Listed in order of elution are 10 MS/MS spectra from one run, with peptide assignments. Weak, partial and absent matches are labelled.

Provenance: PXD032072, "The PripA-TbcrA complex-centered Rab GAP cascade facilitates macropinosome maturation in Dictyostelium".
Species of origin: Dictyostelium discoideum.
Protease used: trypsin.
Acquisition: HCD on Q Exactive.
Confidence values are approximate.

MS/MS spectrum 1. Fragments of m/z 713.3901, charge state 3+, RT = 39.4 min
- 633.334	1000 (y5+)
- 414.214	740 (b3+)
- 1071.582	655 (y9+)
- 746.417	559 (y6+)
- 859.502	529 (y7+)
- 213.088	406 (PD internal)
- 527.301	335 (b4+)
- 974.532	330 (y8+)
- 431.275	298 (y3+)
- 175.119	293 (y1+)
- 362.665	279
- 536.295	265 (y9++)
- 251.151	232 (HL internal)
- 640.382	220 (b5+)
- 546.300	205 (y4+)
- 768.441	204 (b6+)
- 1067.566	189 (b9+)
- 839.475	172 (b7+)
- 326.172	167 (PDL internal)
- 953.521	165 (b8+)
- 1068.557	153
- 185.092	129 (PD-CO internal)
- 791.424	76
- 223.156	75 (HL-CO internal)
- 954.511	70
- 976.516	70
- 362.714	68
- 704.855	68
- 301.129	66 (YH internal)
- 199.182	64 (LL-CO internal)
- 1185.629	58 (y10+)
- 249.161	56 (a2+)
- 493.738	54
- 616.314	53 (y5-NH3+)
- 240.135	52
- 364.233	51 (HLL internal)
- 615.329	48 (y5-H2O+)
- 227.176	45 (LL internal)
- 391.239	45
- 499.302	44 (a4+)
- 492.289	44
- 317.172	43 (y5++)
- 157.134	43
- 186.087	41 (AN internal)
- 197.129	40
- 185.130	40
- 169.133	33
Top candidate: IYHLLQANNPDLISDQKR - 99%
Elemental formula: C94H152N28O29
Error: +9.6 ppm
Matched intensity: 87%
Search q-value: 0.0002
From protein: Eukaryotic translation initiation factor 2 subunit 2 (eif2s2, Q54T27)

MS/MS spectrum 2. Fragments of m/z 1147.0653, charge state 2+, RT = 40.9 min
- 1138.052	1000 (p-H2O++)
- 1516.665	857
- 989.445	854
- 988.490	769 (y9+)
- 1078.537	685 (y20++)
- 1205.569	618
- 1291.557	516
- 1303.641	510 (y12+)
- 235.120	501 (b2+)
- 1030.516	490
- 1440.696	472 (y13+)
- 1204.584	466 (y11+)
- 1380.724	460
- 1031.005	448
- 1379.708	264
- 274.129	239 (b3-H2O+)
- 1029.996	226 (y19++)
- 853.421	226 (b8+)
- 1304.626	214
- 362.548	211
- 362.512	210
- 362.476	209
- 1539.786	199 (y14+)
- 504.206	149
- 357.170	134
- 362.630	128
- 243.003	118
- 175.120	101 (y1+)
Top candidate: HPGSFDIVHVTDTAGHQFATR - 90%
Elemental formula: C101H149N31O31
Error: +5.4 ppm
Matched intensity: 48%
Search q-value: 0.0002
From protein: Small ribosomal subunit protein eS4 (rps4, P51405)

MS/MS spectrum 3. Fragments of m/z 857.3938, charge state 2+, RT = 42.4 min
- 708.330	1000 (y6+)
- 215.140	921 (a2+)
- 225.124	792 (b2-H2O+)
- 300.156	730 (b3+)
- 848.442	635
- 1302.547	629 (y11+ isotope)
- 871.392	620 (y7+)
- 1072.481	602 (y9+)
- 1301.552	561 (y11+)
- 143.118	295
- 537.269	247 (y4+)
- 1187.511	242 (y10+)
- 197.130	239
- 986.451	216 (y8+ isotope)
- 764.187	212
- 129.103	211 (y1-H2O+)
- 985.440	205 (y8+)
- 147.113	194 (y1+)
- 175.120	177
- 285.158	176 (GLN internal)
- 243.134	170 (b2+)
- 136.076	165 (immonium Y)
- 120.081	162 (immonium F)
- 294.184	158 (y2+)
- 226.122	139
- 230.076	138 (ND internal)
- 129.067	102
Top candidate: ELGLNDSNYGNDQFK - 99%
Elemental formula: C73H108N20O28
Error: +5.2 ppm
Matched intensity: 82%
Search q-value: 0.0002
From protein: Uncharacterized protein (DDB_G0284779, Q54P57)

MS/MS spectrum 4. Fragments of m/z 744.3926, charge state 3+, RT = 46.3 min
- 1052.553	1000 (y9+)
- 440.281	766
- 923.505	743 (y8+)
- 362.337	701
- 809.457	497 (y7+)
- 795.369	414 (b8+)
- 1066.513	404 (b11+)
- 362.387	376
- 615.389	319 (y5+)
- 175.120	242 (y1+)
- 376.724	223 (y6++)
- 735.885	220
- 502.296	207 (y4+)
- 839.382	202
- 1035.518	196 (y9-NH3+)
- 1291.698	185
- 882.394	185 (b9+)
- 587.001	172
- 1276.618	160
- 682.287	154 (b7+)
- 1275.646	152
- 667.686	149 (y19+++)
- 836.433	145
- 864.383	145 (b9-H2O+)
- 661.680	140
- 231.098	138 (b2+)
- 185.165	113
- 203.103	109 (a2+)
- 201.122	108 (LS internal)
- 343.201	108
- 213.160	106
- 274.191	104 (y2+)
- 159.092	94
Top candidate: TEGGEHALSLAIENGHLEVVR - 99%
Elemental formula: C95H155N29O33
Error: +9.7 ppm
Matched intensity: 59%
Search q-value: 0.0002
From protein: Ankyrin repeat-containing protein (DDB_G0287929, Q54JN5)

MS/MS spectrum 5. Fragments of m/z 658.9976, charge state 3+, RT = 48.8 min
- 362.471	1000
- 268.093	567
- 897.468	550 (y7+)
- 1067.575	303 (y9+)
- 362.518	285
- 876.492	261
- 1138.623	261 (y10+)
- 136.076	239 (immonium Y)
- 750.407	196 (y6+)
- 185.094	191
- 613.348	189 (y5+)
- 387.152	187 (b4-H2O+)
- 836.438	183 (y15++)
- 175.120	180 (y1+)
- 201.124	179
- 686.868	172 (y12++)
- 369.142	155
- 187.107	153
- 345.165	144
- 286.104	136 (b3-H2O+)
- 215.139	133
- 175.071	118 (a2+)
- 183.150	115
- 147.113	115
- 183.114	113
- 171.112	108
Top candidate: DSTTPTYAAAVFHINNPR - 90%
Elemental formula: C87H131N25O28
Error: +5.8 ppm
Matched intensity: 44%
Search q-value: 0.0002
From protein: Glucose-6-phosphate 1-dehydrogenase (g6pd-1, Q557D2)

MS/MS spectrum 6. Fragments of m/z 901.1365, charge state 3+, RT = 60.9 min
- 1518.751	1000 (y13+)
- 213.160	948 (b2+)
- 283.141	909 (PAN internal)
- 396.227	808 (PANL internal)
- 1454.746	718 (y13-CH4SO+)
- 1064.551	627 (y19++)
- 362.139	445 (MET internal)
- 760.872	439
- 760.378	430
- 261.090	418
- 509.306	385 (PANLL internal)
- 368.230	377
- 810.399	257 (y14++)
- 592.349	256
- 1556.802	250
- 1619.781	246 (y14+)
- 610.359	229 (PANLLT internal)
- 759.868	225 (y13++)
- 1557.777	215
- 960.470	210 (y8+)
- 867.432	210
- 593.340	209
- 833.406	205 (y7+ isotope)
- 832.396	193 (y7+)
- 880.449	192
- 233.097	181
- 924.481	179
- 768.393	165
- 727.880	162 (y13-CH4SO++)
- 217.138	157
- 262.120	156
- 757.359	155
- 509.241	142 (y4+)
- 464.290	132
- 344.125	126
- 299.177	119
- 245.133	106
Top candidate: VLMETPANLLTPTNFVQHVSSQM(ox)K - 90%
Elemental formula: C118H193N31O37S2
Error: +9.7 ppm
Matched intensity: 63%
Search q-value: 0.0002
From protein: Cytosol aminopeptidase (lap, Q5V9F0)

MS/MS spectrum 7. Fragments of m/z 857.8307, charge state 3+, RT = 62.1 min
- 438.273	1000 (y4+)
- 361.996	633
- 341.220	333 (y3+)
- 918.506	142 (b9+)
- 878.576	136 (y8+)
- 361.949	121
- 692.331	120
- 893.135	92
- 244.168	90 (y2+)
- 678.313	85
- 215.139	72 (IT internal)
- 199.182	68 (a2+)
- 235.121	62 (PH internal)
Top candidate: IIPHTGEVAITYNNGILTIIPPPK - 60%; anything else - 40%

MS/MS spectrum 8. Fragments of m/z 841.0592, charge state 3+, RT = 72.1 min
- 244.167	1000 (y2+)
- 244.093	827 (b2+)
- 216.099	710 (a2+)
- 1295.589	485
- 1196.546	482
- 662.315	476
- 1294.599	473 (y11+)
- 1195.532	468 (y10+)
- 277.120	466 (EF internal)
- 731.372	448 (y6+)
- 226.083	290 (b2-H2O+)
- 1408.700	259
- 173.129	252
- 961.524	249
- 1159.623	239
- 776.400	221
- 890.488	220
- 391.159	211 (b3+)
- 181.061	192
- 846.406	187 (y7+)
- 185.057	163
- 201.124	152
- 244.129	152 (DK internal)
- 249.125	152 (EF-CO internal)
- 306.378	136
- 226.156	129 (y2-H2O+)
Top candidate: NEFESTYDKIVDSFDNMELPK - 90%
Elemental formula: C111H165N25O40S
Error: +7.6 ppm
Matched intensity: 61%
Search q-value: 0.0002
From protein: RNA helicase (ifdA, P90529)

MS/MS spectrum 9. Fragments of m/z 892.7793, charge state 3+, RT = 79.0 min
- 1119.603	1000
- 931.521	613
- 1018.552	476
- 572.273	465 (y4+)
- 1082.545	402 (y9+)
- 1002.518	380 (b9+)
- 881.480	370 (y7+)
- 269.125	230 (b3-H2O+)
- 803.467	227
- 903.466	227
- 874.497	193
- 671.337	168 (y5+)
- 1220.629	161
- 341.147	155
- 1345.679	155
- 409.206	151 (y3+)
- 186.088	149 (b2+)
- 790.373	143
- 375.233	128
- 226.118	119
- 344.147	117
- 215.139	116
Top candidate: NATLYITPQDAGAFMNSPLVYFDK - 90%
Elemental formula: C123H182N28O37S
Error: +8.2 ppm
Matched intensity: 38%
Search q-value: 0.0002
From protein: Vacuolin-A (vacA, O15706)
Another precursor seems to contribute: FKEGDNVLVVEDLVTSGASVLETVR [z=3] - y3+ at 375.233, b7+ at 790.373, y8+ at 874.497, y9+ at 931.521, y10+ at 1018.552

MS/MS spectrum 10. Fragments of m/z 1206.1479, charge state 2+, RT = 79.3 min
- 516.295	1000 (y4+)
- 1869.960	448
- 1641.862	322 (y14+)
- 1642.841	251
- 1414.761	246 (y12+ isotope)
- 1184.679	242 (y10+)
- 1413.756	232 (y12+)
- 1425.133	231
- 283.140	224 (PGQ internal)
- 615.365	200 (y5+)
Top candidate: FPGQLNLDINDIQTNLVPFPR - 90%
Elemental formula: C110H171N29O32
Error: +6.9 ppm
Matched intensity: 73%
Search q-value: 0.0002
From protein: Tubulin alpha chain (tubA, P32255)